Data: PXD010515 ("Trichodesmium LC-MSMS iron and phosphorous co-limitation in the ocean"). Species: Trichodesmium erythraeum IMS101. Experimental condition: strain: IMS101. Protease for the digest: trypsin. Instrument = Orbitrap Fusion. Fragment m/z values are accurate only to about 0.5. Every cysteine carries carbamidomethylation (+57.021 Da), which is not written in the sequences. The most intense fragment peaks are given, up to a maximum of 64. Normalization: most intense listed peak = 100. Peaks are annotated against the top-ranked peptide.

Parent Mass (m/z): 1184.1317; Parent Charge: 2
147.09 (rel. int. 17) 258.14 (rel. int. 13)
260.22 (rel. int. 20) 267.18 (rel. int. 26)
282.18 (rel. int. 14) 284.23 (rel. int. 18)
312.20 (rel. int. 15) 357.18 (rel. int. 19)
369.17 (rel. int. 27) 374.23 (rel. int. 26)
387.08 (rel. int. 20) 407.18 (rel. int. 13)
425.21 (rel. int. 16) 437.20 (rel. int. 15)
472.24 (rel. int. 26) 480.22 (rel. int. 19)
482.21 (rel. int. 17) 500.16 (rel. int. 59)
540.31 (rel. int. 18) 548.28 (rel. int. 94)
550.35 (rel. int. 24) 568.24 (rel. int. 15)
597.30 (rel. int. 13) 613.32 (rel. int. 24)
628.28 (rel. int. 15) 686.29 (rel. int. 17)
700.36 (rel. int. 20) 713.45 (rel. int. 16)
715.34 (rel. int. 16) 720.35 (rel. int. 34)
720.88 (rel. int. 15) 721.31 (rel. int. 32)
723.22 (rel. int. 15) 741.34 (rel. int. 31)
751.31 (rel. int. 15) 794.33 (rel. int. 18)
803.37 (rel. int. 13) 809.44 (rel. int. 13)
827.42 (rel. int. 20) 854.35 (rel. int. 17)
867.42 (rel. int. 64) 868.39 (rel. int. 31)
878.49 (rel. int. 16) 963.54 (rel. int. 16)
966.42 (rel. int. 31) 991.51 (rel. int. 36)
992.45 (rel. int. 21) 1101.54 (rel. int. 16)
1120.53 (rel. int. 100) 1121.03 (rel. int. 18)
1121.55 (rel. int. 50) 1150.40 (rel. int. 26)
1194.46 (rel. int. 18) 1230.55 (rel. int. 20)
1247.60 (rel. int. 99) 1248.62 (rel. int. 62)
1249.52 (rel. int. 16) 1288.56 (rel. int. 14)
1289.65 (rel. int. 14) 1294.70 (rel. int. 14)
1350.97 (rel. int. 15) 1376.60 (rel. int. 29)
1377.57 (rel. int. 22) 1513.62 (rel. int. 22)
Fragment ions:
mz,ion
147.09,y1+
260.22,y2+
374.23,y3+
548.28,y5+
720.35,y7+
867.42,y8+
966.42,y9+
1150.40,y11+
1247.60,y12+
1376.60,y13+
1513.62,y14+
284.23,b3+
500.16,b5+
613.32,b6+
741.34,b7+
854.35,b8+
991.51,b9+
1120.53,b10+
1288.56,b12+
357.18,y3-NH3+
1230.55,y12-NH3+
482.21,b5-H2O+
472.24,a5+
713.45,a7+
963.54,a9+
868.39,y8+ isotope
992.45,b9+ isotope
1248.62,y12+ isotope
1289.65,b12+ isotope
1377.57,y13+ isotope
Rank 1: LGISEIQLHEPALVFGDSSNLK
Posterior probability: 0.99
Chemical formula: C106H171N27O34; Share of listed intensity explained: 62%; Bonds covered: 16 of 21; Source protein: 5-methyltetrahydropteroyltriglutamate--homocysteine methyltransferase (metE, Q117R7); Protein positions: 193-214; Taxon: Trichodesmium erythraeum; Measured neutral mass: 2366.249 Da